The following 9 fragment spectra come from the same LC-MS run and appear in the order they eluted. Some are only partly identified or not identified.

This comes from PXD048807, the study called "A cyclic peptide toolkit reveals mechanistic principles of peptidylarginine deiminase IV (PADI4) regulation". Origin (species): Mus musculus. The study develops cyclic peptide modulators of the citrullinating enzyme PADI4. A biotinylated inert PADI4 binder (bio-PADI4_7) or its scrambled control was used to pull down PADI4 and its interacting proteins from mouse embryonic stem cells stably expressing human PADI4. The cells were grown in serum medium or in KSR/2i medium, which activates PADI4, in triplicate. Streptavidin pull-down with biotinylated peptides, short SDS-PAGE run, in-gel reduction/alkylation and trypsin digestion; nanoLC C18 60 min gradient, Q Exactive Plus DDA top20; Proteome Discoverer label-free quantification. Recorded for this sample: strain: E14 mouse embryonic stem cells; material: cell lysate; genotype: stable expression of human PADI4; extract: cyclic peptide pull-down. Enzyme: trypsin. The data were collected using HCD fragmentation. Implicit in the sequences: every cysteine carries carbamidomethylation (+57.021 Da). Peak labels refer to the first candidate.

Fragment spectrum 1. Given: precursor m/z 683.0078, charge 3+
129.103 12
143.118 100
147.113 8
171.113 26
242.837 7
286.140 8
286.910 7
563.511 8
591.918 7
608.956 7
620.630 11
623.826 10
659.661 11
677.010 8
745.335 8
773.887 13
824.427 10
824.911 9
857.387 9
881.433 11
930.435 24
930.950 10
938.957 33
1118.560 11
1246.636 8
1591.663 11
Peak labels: {"147.113": "y1 +K", "1118.560": "y9", "623.826": "y10 2+ +K", "773.887": "y12 2+ +YH", "824.427": "y13 2+ +T", "881.433": "y14 2+ +N", "938.957": "y15 2+ +D", "171.113": "b2 +AV", "286.140": "b3 +D", "129.103": "y1-H2O", "930.435": "y15-NH3 2+", "143.118": "a2", "677.010": "parent-H2O 3+"}
Peptide call: AVDNTYHKETEKENLQK 90%
Matched intensity: 71%; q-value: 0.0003; From protein: Targeting protein for Xklp2 (Tpx2, A2APB8); Precursor neutral mass: 2046.002 Da

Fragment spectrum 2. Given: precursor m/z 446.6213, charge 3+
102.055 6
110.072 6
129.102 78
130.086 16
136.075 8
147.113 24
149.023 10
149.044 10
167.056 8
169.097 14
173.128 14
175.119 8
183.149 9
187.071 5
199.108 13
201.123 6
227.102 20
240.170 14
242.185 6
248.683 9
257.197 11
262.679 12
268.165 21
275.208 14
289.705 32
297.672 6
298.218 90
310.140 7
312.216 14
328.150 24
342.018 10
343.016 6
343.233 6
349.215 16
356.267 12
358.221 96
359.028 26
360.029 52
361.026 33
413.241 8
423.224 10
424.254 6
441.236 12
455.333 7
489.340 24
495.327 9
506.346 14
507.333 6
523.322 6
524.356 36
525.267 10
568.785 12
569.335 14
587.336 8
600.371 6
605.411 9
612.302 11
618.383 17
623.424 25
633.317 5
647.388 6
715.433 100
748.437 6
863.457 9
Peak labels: {"175.119": "y1 +R", "715.433": "y6", "358.221": "y6 2+", "524.356": "b5", "262.679": "b5 2+", "623.424": "b6 +V", "312.216": "b6 2+", "506.346": "b5-H2O", "507.333": "b5-NH3", "605.411": "b6-H2O", "268.165": "internal PVA"}
Peptide call: IGKKPVAKMPLR 30%
Precursor neutral mass: 1336.842 Da

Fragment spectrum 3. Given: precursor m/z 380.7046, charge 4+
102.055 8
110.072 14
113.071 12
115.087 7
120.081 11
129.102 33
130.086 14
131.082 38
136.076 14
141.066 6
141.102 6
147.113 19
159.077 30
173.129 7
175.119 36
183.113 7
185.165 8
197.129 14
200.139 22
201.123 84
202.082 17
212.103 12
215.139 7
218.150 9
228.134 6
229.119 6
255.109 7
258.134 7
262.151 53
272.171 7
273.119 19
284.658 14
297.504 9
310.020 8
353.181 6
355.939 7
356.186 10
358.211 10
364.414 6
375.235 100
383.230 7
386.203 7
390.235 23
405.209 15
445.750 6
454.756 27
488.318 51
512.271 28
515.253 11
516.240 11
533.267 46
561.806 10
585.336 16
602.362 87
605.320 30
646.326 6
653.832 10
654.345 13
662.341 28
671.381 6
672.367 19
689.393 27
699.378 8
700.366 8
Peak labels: {"175.119": "y1 +R", "272.171": "y2 +P", "390.235": "y6 2+", "454.756": "y7 2+ +E", "512.271": "y8 2+ +D", "561.806": "y9 2+ +V", "605.320": "y10 2+ +S", "662.341": "y11 2+ +N", "355.939": "y12 4+ +P", "197.129": "b2 +VP", "445.750": "y7-H2O 2+", "653.832": "y11-NH3 2+", "102.055": "imm(E)", "110.072": "imm(H)", "356.186": "y12 4+ iso1"}
Peptide call: VPNSVDEHRLTPR 99%
Matched intensity: 21%; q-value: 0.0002; From protein: LINE-1 type transposase domain-containing protein 1 (L1td1, Q587J6); Precursor neutral mass: 1518.789 Da

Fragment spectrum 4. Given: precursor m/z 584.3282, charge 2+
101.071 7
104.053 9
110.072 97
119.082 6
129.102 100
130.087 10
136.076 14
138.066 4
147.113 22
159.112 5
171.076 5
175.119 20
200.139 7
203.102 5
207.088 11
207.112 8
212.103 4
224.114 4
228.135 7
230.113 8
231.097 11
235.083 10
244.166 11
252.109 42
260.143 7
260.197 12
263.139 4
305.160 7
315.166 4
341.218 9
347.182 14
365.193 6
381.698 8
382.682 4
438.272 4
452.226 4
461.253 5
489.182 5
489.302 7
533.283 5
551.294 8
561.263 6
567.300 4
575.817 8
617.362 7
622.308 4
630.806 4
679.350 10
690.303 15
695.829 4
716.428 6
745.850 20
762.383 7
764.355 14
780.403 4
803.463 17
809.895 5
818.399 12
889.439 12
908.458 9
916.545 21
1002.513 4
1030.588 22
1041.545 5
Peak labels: {"147.113": "y1 +K", "260.197": "y2 +I", "489.302": "y4 +TQ", "617.362": "y5 +Q", "716.428": "y6 +V", "803.463": "y7 +S", "916.545": "y8 +L", "1030.588": "y9 +N", "252.109": "b2 +HN", "365.193": "b3 +L", "452.226": "b4 +S", "551.294": "b5 +V", "679.350": "b6 +Q", "780.403": "b7 +T", "908.458": "b8 +Q", "129.102": "y1-H2O", "130.087": "y1-NH3", "235.083": "b2-NH3", "347.182": "b3-H2O", "533.283": "b5-H2O", "762.383": "b7-H2O", "381.698": "b7-H2O 2+", "224.114": "a2", "575.817": "parent-NH3 2+", "200.139": "internal NL-CO", "212.103": "internal QT-H2O", "228.135": "internal NL", "230.113": "internal QT", "315.166": "internal NLS", "101.071": "imm(Q)", "110.072": "imm(H)"}
Peptide call: HNLSVQTQIK 99%
Matched intensity: 65%; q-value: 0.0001; From protein: Protein CIP2A (Cip2a, Q8BWY9); Precursor neutral mass: 1166.642 Da

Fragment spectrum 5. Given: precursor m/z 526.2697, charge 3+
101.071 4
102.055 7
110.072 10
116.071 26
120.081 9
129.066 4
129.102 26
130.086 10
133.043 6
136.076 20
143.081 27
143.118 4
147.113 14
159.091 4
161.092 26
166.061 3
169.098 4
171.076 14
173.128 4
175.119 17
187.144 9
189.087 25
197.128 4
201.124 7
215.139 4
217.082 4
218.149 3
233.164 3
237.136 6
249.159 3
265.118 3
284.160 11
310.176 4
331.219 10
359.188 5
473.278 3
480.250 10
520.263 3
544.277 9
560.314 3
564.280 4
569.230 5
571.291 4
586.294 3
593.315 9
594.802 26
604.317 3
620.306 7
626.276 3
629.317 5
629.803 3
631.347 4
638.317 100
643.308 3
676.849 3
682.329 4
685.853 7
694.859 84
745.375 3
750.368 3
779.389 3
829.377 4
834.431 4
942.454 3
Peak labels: {"175.119": "y1 +R", "331.219": "y2 +R", "359.188": "y5 2+ +EQE", "480.250": "y7 2+ +LE", "544.277": "y8 2+ +Q", "594.802": "y9 2+ +T", "638.317": "y10 2+ +S", "694.859": "y11 2+ +L", "189.087": "b2 +ST", "571.291": "y4-NH3", "829.377": "y6-NH3", "942.454": "y7-NH3", "586.294": "y9-NH3 2+", "629.317": "y10-H2O 2+", "629.803": "y10-NH3 2+", "685.853": "y11-H2O 2+", "171.076": "b2-H2O", "284.160": "b3-H2O", "161.092": "a2", "520.263": "parent-H2O 3+", "173.128": "internal LS-CO", "187.144": "internal TL-CO", "197.128": "internal TL-H2O", "201.124": "internal LS", "215.139": "internal TL", "101.071": "imm(Q)", "102.055": "imm(E)"}
Peptide call: STLSTQLEEQERR 99%
Matched intensity: 62%; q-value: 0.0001; Precursor neutral mass: 1575.787 Da

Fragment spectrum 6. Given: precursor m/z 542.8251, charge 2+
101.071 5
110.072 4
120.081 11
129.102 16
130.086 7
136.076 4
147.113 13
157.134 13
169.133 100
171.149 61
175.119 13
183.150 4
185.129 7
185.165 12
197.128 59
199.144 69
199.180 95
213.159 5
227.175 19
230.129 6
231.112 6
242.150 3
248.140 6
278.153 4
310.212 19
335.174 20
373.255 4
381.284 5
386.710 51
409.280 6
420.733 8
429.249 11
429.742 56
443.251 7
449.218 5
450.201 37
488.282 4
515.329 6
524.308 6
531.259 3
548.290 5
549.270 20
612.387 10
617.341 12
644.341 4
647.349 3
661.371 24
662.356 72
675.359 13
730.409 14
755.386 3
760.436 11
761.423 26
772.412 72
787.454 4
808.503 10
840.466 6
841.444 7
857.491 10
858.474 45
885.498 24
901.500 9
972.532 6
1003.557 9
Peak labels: {"175.119": "y1 +R", "373.255": "y3 +VV", "488.282": "y4 +D", "730.409": "y6 +LE", "858.474": "y7 +Q", "429.742": "y7 2+", "227.175": "b2 +LL", "840.466": "y7-H2O", "841.444": "y7-NH3", "420.733": "y7-H2O 2+", "199.180": "a2", "101.071": "imm(Q)"}
Peptide call: LLQLEDVVR 70%; or VVLPCNLLR selected as M+1 10%
Precursor neutral mass: 1083.636 Da

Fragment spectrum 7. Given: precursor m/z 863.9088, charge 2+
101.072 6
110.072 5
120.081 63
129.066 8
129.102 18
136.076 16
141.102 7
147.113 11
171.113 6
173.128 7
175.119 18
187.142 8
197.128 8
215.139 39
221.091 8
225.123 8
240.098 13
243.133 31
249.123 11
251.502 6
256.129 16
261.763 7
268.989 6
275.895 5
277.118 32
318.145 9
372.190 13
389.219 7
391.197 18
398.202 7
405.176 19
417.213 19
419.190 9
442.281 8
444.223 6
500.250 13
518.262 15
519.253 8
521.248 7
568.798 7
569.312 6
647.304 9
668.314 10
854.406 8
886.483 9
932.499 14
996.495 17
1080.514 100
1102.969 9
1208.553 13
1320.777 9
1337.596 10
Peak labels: {"175.119": "y1 +R", "521.248": "y4 +NTM", "668.314": "y5 +F", "854.406": "y7 +SV", "1080.514": "y9 +PE", "1208.553": "y10 +Q", "1337.596": "y11 +E", "243.133": "b2 +EI", "519.253": "b4 +FE", "647.304": "b5 +Q", "225.123": "b2-H2O", "372.190": "b3-H2O", "215.139": "a2", "249.123": "internal FE-CO", "277.118": "internal FE", "405.176": "internal FEQ", "518.262": "internal IFEQ", "101.072": "imm(Q)", "120.081": "imm(F)"}
Peptide call: EIFEQPESVFNTMR 99%
Matched intensity: 56%; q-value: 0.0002; From protein: Glutamine--fructose-6-phosphate aminotransferase [isomerizing] 2 (Gfpt2, Q9Z2Z9); Precursor neutral mass: 1725.803 Da

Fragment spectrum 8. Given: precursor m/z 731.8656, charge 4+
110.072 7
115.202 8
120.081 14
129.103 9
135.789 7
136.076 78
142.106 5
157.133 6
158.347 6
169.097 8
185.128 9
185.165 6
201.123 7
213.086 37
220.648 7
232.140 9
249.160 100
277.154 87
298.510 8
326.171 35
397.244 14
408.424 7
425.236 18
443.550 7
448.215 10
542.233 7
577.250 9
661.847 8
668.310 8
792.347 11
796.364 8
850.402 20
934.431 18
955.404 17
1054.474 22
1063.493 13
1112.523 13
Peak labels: {"232.140": "y2 +GR", "448.215": "y4 +SE", "577.250": "y5 +E", "792.347": "y7 +NT", "955.404": "y8 +Y", "796.364": "y13 2+", "934.431": "y15 2+ +YI", "1112.523": "y18 2+ +VQE", "850.402": "y21 3+ +PDL", "277.154": "b2 +YL", "1054.474": "y17-NH3 2+", "249.160": "a2", "213.086": "internal PD", "326.171": "internal PDL", "425.236": "internal LVPD", "110.072": "imm(H)", "136.076": "imm(Y)"}
Peptide call: YLVPDLVQEYIEKHELYNTESEGR 90%
Matched intensity: 75%; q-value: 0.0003; Precursor neutral mass: 2923.433 Da

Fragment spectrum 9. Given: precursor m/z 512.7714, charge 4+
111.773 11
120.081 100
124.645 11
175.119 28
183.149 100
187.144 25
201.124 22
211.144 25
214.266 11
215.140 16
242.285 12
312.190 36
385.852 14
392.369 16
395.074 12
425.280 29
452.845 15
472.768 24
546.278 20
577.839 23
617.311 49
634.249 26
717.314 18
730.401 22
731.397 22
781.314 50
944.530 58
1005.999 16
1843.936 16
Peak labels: {"175.119": "y1 +R", "546.278": "y4 +SFH", "617.311": "y5 +A", "730.401": "y6 +I", "944.530": "y8 +TL", "472.768": "y8 2+", "577.839": "y10 2+ +PI", "634.249": "b6", "781.314": "b7 +F", "717.314": "b7-CH4SO", "183.149": "internal LP-CO", "187.144": "internal IT-CO", "211.144": "internal LP", "215.140": "internal IT", "312.190": "internal PIT", "120.081": "imm(F)"}
Peptide call: KM[Oxidation]DADGFLPITLIASFHR 90%
Matched intensity: 75%; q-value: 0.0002; From protein: La-related protein 1 (Larp1, Q6ZQ58); Precursor neutral mass: 2047.056 Da